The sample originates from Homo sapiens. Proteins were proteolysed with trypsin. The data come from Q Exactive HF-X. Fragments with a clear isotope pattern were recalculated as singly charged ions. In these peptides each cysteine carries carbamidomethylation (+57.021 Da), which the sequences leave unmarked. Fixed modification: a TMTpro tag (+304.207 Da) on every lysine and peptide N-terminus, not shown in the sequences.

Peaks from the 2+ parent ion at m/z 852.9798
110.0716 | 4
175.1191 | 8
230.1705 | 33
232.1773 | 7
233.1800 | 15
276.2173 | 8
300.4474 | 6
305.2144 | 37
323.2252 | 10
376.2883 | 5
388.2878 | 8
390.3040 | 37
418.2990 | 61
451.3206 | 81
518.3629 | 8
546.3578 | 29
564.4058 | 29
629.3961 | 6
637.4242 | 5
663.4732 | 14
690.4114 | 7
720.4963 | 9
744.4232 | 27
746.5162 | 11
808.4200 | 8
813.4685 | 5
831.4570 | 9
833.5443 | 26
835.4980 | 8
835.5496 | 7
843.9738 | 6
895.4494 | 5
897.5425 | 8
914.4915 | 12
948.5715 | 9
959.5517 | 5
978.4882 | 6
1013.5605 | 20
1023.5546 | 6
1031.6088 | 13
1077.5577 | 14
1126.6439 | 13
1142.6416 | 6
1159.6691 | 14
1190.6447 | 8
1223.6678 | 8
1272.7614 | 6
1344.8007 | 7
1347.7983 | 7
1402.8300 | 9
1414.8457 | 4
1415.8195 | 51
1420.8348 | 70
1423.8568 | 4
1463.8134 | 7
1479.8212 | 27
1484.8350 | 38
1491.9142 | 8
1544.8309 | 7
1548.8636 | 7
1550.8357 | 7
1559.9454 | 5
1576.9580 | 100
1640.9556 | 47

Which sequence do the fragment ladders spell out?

Precursor: m/z 852.9798; charge: 2+; neutral mass: 1703.945 Da.

y series, read from the C-terminus, starting from water plus a proton (19.018):
y1 451.3206: +432.3028 = K(+304.21)
y2 564.4058: +113.0852 = L/I
y3 663.4732: +99.0674 = V
y5 897.5425: +234.0693 = a gap, perhaps M(+15.99) + S
From the final y ion to the whole peptide (MH+): 807.41 = residues left unassigned

b-ion ladder, read starting at the N-terminus, from a single proton (1.007):
b1 418.2990: +417.2917 = L/I with the terminal +304.21
b2 546.3578: +128.0588 = Q
b4 808.4200: +262.0622 = a gap, perhaps D + M(+15.99), or M + M
b5 895.4494: +87.0294 = S

From b 895.4494, y 663.4732 and the neutral mass: 147.04 = M(+15.99)

Sequence with mass gaps: LQ<262.0622>SM(+15.99)VLK. I and L are not distinguished.

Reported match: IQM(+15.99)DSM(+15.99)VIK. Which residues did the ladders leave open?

262.0622: M(+15.99)D, 262.062 by calculation
Total: 1703.945 Da calculated, 1703.945 Da from the precursor.

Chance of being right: 0.99
Matched peaks:
y1 +K 451.3206
y2 +I 564.4058
y3 +V 663.4732
y5 +SM(+15.99) 897.5425
b1 +I 418.2990
b2 +Q 546.3578
b4 +M(+15.99)D 808.4200
b5 +S 895.4494
y5-CH4SO 833.5443
y6-CH4SO 948.5715
y8-CH4SO 1223.6678
b3-CH4SO 629.3961
b4-CH4SO 744.4232
b5-CH4SO 831.4570
b6-CH4SO 978.4882
b7-CH4SO 1077.5577
b8-CH4SO 1190.6447
a1 390.3040
a2 518.3629
p-H2O++ 843.9738
intact tag 305.2144